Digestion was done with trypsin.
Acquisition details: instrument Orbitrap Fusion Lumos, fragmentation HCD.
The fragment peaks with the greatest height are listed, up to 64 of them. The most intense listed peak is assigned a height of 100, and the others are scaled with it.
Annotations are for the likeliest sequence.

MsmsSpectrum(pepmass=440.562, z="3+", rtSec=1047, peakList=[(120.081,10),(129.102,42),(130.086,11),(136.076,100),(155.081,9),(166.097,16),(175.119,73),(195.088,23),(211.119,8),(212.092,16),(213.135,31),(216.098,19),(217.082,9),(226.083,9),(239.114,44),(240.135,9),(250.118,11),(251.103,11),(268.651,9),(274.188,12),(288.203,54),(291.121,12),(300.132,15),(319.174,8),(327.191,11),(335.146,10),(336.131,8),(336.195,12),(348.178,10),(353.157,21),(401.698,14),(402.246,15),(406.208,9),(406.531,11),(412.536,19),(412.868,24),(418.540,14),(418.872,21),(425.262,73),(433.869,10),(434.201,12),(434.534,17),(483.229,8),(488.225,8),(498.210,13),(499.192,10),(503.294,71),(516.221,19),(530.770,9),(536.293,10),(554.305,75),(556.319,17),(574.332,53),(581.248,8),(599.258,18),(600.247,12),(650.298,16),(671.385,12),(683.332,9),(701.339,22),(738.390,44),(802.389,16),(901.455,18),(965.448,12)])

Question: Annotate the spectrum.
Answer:
175.119 y1 +R
274.188 y2 +V
402.246 y3 +Q
503.294 y4 +T
574.332 y5 +A
671.385 y6 +P
336.195 y6 2+
556.319 y5-H2O
327.191 y6-H2O 2+
226.083 b2-H2O
216.098 a2
406.208 internal KGYG
136.076 imm Y

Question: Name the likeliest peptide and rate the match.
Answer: NEKGYGPATQVR, 99%
Probable co-eluting peptide: HTNYTM(+15.99)EHIR (3+), giving b2 239.114, y2 288.203, b3 353.157, y3 425.262, b4 516.221, y4 554.305, y5 701.339, y6 802.389, y7 965.448